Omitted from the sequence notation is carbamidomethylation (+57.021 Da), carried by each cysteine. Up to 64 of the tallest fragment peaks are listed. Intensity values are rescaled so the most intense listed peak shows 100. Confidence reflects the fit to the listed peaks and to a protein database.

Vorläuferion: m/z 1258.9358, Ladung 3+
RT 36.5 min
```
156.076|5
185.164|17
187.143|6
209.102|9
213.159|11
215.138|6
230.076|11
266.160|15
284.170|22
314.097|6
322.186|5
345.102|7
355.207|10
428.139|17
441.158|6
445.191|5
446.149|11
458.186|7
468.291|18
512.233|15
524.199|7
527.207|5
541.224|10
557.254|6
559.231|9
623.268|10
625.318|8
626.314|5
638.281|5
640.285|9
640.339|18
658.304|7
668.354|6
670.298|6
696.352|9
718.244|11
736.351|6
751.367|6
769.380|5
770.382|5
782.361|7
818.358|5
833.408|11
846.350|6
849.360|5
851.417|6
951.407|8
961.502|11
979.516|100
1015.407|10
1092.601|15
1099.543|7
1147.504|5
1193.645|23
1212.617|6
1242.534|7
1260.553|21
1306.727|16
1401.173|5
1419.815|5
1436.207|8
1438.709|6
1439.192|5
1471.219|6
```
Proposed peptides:
  VLNDDTIAAGM[Oxidation]GFGTHPHDNM[Oxidation]EIITIPLEGDLAHK	high
Modified residues: oxidation on M11 and oxidation on M21
Calculated mass: 3773.8029 Da
Precursor mass error: -4.6 ppm
Matched intensity: 61%
From protein: Pirin domain protein (Fjoh_1735, A5FJ59)
Protein positions: 44-78
Protein's organism: Flavobacterium johnsoniae
Neutral mass: 3773.786 Da
Order taken from the database: V1-L2, N3-D5, I7-E22, P27-L28, G30-D31, H34-K35
Assigned peaks:
mz,ion
185.164,a2
187.143,internal-TI-28
209.102,internal-AH
213.159,b2
215.138,internal-TI
230.076,internal-ND
266.160,y2-18
284.170,y2
322.186,internal-LAH
345.102,internal-NDD
355.207,y3
445.191,internal-DDTI
446.149,internal-NDDT
458.186,internal-LNDD
468.291,y4
512.233,internal-PLEGD
557.254,b5
625.318,internal-PLEGDL
640.285,b6-18
640.339,y6
658.304,b6
751.367,y7-18
769.380,y7
961.502,y9-18
979.516,y9
1092.601,y10
1193.645,y11
1306.727,y12
1419.815,y13

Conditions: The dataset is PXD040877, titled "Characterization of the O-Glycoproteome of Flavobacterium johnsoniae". The sample was taken from Flavobacterium johnsoniae UW101. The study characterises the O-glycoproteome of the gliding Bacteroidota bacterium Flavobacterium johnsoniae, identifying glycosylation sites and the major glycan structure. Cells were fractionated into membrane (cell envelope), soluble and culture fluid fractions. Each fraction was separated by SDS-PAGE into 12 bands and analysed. Experimental condition: strain: UW101; material: soluble fraction; extract: SDS-PAGE gel bands, trypsin digest. Proteolysis was carried out with trypsin. Data were collected on Orbitrap Fusion Lumos.